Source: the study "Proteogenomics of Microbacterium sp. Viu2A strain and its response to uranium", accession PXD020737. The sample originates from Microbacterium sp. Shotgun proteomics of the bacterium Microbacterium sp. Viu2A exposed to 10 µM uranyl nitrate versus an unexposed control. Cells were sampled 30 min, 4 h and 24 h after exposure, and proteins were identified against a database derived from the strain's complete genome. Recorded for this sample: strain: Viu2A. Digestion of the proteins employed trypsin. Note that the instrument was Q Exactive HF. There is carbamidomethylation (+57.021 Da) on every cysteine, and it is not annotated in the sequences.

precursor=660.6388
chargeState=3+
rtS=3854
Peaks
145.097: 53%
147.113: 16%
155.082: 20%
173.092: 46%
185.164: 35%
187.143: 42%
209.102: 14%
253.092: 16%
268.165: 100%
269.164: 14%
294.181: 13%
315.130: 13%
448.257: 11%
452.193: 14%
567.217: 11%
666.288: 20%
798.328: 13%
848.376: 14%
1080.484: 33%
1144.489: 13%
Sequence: ATIVDGAAHDVDSSEM[+15.9949]AFK
Confidence in the match: 90%
Theoretical neutral mass: 1978.8942 Da
Intensity explained: 71%
Cleavages seen: 5 of 18
Protein: Elongation factor G (fusA, A0A4Y4B0X9)
Stretches of unproven order: A1-T2, I3-V4, D5-H9, D10-A17
Marked peaks:
* 147.113 = y1
* 294.181 = y2
* 1144.489 = y10
* 798.328 = y15++
* 173.092 = b2
* 448.257 = y4-CH4SO
* 1080.484 = y10-CH4SO
* 155.082 = b2-H2O
* 268.165 = b3-H2O
* 145.097 = a2
* 209.102 = int AH
* 253.092 = int HD
* 315.130 = int DGAA